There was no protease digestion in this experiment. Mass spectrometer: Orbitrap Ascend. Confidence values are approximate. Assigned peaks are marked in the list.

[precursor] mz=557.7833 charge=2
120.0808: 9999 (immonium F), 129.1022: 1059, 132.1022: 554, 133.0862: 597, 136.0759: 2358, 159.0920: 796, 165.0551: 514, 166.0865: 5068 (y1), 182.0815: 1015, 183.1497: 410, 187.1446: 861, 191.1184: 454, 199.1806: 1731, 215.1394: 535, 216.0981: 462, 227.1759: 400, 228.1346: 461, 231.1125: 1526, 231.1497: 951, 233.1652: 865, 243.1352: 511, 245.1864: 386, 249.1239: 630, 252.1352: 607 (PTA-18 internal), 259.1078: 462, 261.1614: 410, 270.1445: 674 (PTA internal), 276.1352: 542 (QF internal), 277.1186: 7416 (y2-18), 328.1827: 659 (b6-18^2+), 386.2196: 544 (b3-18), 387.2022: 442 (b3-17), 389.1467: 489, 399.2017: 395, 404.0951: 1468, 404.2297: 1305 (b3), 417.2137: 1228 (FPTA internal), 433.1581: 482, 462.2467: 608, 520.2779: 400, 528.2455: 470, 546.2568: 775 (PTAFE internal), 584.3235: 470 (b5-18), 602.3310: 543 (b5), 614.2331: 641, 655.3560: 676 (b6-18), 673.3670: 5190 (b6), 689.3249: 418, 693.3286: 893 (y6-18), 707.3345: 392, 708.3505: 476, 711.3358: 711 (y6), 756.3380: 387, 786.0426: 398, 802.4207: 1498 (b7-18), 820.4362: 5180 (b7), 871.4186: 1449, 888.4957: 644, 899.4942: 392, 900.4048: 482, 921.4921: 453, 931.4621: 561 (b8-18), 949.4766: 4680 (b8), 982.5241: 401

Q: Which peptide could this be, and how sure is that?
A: KQFPTAFEF
P(correct): 0.99

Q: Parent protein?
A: Myotubularin (MTM1, Q13496), residues 450 to 458.

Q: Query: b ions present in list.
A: b3, b5, b6, b7 and b8.

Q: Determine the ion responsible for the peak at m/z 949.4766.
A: That's b8 at m/z 949.4766, in other words the first 8 residues (KQFPTAFE), charge 1+.

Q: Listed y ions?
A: y1 and y6.